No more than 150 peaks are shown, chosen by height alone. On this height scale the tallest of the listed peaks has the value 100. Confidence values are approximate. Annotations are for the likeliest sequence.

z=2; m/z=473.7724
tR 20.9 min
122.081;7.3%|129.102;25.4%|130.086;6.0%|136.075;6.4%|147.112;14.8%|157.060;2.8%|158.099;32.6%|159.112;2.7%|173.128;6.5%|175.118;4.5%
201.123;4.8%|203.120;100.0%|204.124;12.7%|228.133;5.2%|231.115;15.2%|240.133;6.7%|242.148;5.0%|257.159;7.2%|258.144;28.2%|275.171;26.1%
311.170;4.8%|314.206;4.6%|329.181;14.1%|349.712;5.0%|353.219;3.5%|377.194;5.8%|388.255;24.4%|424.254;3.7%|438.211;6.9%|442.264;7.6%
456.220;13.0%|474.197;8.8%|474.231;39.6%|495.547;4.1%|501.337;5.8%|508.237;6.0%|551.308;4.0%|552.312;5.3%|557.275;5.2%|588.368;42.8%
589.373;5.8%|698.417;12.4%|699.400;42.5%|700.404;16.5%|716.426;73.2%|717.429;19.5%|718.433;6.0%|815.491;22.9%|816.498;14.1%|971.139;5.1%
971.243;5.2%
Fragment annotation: 147.112 [y(1) +K], 275.171 [y(2) +Q], 388.255 [y(3) +I], 501.337 [y(4) +L], 588.368 [y(5) +S], 716.426 [y(6) +Q], 815.491 [y(7) +V], 231.115 [b(2) +MV], 129.102 [y(1)-H2O], 130.086 [y(1)-NH3], 257.159 [y(2)-H2O], 258.144 [y(2)-NH3], 698.417 [y(6)-H2O], 699.400 [y(6)-NH3], 349.712 [y(6)-H2O^2], 203.120 [a(2)], 173.128 [int SL-CO], 201.123 [int SL], 228.133 [int VQ], 242.148 [int IQ], 311.170 [int QSL-H2O], 314.206 [int SLI], 329.181 [int QSL], 442.264 [int QSLI], 204.124 [a(2) 13C], 589.373 [y(5) 13C], 700.404 [y(6)-NH3 13C], 717.429 [y(6) 13C], 718.433 [y(6) 13C2], 816.498 [y(7) 13C]
Peptide matches: {"MVQSLIQK": "almost certain, 99%"}
Mods: none; Formula: C41H75N11O12S; Calculated monoisotopic mass: 945.5317 Da; Mass error: -1.6 ppm; Matched intensity: 76%; Bond coverage: 7 of 7; Species: Spironucleus salmonicida; Precursor neutral mass: 945.530 Da

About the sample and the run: The material is from Spironucleus salmonicida. The sample: extract: native anti-HA co-immunoprecipitation eluate. The digestion used trypsin. The instrument in this experiment was Orbitrap Fusion Lumos.